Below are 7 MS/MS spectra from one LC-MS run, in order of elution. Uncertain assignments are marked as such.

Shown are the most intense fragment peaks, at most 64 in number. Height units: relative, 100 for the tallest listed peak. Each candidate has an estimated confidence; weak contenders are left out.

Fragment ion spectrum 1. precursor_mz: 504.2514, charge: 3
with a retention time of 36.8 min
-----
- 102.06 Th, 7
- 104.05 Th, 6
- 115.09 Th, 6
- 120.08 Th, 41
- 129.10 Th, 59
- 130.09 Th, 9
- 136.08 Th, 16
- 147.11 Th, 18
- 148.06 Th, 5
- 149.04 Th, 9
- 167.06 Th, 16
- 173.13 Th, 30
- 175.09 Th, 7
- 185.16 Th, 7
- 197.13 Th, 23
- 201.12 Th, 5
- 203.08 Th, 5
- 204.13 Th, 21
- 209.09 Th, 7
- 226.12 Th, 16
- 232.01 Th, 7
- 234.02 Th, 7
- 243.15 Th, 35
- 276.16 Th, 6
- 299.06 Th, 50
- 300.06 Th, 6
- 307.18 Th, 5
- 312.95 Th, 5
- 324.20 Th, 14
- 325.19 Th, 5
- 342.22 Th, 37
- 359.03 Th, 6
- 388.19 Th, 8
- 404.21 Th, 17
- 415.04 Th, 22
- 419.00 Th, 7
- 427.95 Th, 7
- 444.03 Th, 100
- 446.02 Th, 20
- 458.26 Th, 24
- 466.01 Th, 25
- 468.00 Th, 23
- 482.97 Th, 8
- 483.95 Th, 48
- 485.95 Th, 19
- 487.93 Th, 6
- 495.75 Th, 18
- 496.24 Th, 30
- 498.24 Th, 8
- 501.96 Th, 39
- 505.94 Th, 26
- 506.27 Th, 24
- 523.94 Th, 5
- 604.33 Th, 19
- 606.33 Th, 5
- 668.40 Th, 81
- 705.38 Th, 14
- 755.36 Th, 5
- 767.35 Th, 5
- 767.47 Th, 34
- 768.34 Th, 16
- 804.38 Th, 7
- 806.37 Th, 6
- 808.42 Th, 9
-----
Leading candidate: TKENEGFTVTAEGK
ID confidence: 85%
Not ruled out: something unlisted, 15%
Calculated mass: 1509.7311 Da
Source protein: Complement C3 (C3, P01024)
Fragment matches:
y1+	147.11
y2+	204.13
y4+	404.21
y6+	604.33
y7+	705.38
b7+	806.37
y1-H2O+	129.10
y1-NH3+	130.09
imm. E	102.06
imm. F	120.08

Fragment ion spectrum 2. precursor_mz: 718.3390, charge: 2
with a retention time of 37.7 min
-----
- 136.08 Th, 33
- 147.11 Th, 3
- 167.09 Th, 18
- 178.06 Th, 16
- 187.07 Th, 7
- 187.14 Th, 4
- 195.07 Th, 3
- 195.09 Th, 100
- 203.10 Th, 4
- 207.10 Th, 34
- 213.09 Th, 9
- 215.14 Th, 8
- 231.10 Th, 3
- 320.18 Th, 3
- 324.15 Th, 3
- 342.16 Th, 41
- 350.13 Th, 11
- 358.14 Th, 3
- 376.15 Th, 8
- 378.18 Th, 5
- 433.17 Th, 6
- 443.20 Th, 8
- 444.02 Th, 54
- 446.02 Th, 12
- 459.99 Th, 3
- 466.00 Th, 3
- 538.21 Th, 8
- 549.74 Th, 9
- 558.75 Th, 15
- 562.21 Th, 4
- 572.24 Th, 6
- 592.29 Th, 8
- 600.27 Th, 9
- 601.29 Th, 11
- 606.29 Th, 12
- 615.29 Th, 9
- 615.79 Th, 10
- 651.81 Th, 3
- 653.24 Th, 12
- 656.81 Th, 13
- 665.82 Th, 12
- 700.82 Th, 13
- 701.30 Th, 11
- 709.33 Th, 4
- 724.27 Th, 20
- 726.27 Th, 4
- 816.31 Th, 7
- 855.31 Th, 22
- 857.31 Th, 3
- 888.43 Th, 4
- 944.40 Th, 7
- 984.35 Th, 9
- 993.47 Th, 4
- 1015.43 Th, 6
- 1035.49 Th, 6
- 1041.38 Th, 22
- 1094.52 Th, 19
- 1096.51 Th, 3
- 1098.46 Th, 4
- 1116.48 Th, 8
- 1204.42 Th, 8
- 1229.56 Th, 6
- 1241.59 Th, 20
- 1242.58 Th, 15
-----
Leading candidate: GHFTEEDKATITS
ID confidence: 99%
Calculated mass: 1434.6627 Da
Fragment matches:
y2+	207.10
y3+	320.18
y9+	993.47
y10+	1094.52
y11+	1241.59
b2+	195.09
b3+	342.16
b4+	443.20
b5+	572.24
b7+	816.31
b8+	944.40
b9+	1015.43
b10+	1116.48
b10++	558.75
b11++	615.29
b12++	665.82
b3-H2O+	324.15
b10-H2O++	549.74
b11-H2O++	606.29
b12-H2O++	656.81
a2+	167.09
precursor-H2O++	709.33
int. TI-CO	187.14
int. TE-CO	203.10
int. TE-H2O	213.09
int. TI	215.14
int. TE	231.10
b11++ isotope	615.79

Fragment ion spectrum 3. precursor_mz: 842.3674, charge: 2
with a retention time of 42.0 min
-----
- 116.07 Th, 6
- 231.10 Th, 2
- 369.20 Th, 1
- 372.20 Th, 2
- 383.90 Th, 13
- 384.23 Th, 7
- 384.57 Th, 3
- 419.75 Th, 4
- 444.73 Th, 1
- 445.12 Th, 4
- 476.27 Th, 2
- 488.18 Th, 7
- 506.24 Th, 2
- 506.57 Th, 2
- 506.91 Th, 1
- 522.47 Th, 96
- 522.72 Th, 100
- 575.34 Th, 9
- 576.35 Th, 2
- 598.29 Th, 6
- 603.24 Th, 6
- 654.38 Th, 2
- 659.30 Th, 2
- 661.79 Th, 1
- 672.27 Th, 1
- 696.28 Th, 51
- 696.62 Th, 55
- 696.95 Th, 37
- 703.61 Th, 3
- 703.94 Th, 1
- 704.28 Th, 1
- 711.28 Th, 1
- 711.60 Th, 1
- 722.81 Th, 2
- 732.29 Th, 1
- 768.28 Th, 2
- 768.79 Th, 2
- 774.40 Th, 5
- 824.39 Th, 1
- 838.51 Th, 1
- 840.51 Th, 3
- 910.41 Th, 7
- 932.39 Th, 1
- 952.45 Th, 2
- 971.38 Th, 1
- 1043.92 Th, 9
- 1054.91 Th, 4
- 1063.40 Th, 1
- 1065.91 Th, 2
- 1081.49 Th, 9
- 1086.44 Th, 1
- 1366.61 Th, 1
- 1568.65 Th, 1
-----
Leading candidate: SRQPEPEQEPGMSDP
ID confidence: 90%
Calculated mass: 1682.7206 Da
Source protein: Pulmonary surfactant-associated protein B (SFTPB, P07988)
Fragment matches:
y1+	116.07
y2+	231.10
y6+	603.24
y7+	732.29
y10+	1086.44
b3+	372.20
b5+	598.29
b7+	824.39
b8+	952.45
b9+	1081.49
b12+	1366.61
b14+	1568.65
y5-H2O+	488.18
y9-H2O+	971.38

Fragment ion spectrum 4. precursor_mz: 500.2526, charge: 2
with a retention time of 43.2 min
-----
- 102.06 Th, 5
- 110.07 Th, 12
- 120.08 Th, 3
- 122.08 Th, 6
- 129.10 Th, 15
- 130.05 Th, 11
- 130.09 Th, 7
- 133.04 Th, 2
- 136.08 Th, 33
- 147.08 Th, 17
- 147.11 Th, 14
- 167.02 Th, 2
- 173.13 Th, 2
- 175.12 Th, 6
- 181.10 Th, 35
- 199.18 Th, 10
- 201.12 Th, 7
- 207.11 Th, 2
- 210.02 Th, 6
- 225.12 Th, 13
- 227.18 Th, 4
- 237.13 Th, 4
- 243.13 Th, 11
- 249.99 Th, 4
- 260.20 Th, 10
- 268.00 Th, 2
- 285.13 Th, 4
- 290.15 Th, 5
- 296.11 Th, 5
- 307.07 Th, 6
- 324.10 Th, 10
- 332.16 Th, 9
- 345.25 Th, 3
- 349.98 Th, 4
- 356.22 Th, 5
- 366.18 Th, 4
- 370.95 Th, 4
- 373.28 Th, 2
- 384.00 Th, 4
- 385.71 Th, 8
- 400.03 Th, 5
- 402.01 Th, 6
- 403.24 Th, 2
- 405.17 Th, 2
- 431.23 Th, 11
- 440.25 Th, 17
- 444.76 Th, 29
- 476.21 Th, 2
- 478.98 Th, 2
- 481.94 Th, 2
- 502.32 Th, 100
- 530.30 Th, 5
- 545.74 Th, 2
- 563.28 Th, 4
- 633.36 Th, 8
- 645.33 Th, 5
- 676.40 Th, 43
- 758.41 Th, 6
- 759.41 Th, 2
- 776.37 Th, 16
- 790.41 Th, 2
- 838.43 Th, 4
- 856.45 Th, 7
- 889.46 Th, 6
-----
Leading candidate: none found

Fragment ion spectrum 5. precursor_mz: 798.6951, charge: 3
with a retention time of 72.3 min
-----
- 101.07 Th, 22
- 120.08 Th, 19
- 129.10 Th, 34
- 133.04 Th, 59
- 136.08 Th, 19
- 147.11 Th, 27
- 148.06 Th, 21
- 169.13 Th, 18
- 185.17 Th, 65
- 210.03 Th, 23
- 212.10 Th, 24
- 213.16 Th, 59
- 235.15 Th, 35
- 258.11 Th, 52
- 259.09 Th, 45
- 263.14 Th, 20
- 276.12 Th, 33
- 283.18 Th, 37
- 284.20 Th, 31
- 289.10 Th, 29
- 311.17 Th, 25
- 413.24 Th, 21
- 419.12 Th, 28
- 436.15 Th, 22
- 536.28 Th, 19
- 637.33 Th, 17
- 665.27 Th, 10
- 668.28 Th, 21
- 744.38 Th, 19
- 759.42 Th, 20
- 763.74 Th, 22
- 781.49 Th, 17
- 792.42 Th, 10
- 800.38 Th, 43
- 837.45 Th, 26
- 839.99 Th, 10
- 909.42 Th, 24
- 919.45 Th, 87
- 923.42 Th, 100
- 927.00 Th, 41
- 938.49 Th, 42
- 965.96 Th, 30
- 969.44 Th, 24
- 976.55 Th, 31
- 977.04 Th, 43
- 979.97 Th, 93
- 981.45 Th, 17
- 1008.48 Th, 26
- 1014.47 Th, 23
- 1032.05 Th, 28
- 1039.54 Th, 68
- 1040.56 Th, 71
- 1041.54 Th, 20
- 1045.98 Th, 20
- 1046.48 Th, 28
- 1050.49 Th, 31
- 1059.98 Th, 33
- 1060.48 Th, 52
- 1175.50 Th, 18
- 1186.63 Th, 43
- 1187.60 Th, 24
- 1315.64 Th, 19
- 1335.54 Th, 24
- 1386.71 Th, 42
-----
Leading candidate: ALGHC(cam)LQEVWGHVGADDLC(cam)QE
ID confidence: 90%
Calculated mass: 2393.0529 Da
Source protein: Pulmonary surfactant-associated protein B (SFTPB, P07988)
Fragment matches:
y1+	148.06
y2+	276.12
y3+	436.15
b8+	909.42
b9+	1008.48
b13++	744.38
b17++	923.42
b18++	979.97
b19++	1059.98
y2-H2O+	258.11
y2-NH3+	259.09
y3-NH3+	419.12
imm. Q	101.07
imm. C(cam)	133.04
b19++ isotope	1060.48

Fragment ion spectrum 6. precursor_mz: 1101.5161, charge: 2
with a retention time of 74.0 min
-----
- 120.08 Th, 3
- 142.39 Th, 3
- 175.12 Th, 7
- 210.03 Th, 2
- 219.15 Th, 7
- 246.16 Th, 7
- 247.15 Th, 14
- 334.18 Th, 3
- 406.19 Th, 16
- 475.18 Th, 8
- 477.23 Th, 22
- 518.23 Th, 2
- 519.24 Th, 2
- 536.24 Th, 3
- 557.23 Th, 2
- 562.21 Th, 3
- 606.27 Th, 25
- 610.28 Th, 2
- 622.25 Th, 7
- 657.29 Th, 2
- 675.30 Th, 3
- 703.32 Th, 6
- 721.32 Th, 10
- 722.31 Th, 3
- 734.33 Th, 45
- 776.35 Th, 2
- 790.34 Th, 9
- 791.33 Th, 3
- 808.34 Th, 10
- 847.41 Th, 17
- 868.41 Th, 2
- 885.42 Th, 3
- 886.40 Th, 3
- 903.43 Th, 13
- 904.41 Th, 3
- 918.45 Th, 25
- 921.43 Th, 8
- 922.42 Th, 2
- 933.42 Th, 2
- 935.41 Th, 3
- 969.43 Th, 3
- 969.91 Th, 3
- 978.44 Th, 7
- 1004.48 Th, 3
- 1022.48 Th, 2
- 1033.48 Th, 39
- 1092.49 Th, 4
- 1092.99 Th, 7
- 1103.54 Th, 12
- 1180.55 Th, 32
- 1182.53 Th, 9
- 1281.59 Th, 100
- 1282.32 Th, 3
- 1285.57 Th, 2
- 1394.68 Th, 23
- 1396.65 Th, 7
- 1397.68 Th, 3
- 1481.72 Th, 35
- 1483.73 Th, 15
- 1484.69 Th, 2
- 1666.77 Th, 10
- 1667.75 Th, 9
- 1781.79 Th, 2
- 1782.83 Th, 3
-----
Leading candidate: VFSSN(deam)GQSITFDAIQEAC(cam)AR
ID confidence: 98%
Calculated mass: 2201.0059 Da
Fragment matches:
y1+	175.12
y2+	246.16
y3+	406.19
y4+	477.23
y5+	606.27
y6+	734.33
y7+	847.41
y8+	918.45
y9+	1033.48
y10+	1180.55
y11+	1281.59
y12+	1394.68
y13+	1481.72
y18++	978.44
b2+	247.15
b3+	334.18
b5+	536.24
b7+	721.32
b8+	808.34
b9+	921.43
b10+	1022.48
b5-H2O+	518.23
b7-H2O+	703.32
b8-H2O+	790.34
b8-NH3+	791.33
b9-H2O+	903.43
b9-NH3+	904.41
b10-H2O+	1004.48
a2+	219.15
precursor-NH3++	1092.99
imm. F	120.08

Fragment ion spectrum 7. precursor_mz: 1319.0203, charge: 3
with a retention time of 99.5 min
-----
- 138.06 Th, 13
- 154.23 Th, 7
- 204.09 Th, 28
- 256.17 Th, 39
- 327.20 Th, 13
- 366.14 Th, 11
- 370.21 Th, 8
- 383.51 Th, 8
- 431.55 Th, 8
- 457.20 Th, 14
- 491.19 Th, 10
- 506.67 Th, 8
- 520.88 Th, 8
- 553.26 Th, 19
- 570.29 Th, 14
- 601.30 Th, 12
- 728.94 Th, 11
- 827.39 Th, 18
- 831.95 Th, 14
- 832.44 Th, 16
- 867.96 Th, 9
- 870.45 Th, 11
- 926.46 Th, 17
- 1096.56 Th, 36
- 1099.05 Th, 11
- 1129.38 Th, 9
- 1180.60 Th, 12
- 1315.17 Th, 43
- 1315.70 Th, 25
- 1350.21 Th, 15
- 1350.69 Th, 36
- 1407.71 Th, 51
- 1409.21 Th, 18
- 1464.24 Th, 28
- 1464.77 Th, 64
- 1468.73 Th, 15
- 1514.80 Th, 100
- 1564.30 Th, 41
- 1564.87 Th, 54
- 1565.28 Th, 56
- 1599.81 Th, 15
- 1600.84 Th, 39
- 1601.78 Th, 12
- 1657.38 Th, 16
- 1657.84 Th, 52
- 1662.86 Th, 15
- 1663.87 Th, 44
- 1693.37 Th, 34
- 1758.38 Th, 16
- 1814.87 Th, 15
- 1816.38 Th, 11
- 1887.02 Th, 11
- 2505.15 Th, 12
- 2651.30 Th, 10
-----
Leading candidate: AIAANEADAVTLDAGLVYDAYLAPNN(deam)LKPVVAEFYGSK
ID confidence: 45%
Not ruled out: AIAANEADAVTLDAGLVYDAYLAPN(deam)NLKPVVAEFYGSK, 40%; something unlisted, 15%
Source protein: Serotransferrin (TF, P02787)
Fragment matches under the best match:
y5+	601.30
y10+	1096.56
y15+	1663.87
y15++	832.44
y16++	867.96
y20++	1099.05
y21++	1180.60
y24++	1315.17
y25++	1350.69
y27++	1464.77
y31++	1657.84
y32++	1693.37
y34++	1814.87
b3+	256.17
b4+	327.20
b6+	570.29
b9+	827.39
b10+	926.46
b6-NH3+	553.26
int. IAAN	370.21

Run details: The sample was sourced from Homo sapiens. Global proteomics of tracheal aspirate and plasma from intubated extremely premature infants with lung injury, to find the composition and origin of lung fluid proteins and candidate biomarkers of later respiratory outcome. This deposit contains tracheal aspirate and plasma runs from different infants. The sample: material: tracheal aspirate; clinical group: intubated premature infant with lung injury. Protease used: trypsin. Fragment spectra were generated by HCD and measured on Q Exactive.